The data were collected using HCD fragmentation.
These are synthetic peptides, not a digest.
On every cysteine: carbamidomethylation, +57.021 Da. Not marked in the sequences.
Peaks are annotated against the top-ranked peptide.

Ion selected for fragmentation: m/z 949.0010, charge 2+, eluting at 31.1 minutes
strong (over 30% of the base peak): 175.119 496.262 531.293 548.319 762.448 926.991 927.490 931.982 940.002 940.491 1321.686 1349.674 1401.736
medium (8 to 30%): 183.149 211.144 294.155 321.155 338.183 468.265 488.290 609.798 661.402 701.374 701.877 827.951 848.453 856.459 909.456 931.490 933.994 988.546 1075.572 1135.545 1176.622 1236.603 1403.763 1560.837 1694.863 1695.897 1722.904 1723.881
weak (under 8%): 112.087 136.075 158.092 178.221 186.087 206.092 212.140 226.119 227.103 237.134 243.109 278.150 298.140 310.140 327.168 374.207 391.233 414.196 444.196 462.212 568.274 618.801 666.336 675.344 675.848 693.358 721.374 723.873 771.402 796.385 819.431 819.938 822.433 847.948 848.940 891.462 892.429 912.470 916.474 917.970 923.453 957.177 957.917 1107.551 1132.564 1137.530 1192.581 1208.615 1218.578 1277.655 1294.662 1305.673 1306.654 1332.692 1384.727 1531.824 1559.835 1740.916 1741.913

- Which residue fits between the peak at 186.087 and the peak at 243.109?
  The step is 57.022; glycine (G) has residue mass 57.021 and matches it.

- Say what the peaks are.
  112.087  Imm-R-NH3
136.075  Imm-Y
158.092  a2
175.119  y1
183.149  int. LP-CO
186.087  b2
211.144  int. LP
226.119  int. PQ
227.103  int. PE
243.109  b3
321.155  y2-NH3
327.168  int. PQT
338.183  y2
374.207  int. PLY
414.196  int. PQTS
468.265  a5
496.262  b5
531.293  y4-NH3
548.319  y4
568.274  b11++
609.798  b12-H2O++
618.801  b12++
661.402  y5
666.336  b13-H2O++
675.344  b13++
675.848  b13++ isotope
701.374  y12++
701.877  y12++ isotope
721.374  b7
723.873  b14++
762.448  y6
771.402  b15-H2O++
819.431  y14-NH3++
819.938  y14-NH3++ isotope
822.433  b8
827.951  y14++
847.948  y15-NH3++
848.453  y15-NH3++ isotope
856.459  y15++
892.429  b9-NH3
909.456  b9
940.002  prec-H2O++
940.491  prec-NH3++
988.546  y8
1075.572  y9
1107.551  a11
1135.545  b11
1176.622  y10
1218.578  b12-H2O
1236.603  b12
1321.686  a13
1349.674  b13
1384.727  y12-NH3
1401.736  y12
1531.824  a15
1559.835  b15
1560.837  b15 isotope
1694.863  y15-NH3
1722.904  b16

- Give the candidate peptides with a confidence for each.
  {"GQGPRPQTSPETLPLYR": "almost certain, 99%"}

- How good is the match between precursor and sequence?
  Against the calculated m/z of 949.0000, the error is +1.1 ppm.

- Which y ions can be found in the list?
  y1, y2, y4, y5, y6, y8, y9, y10, y12, y14 and y15.

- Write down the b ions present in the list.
  b2, b3, b5, b7, b8, b9, b11, b12, b13, b14, b15 and b16.

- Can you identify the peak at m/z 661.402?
  The m/z 661.402 peak is y5, meaning the last 5 residues (LPLYR), charge 1+.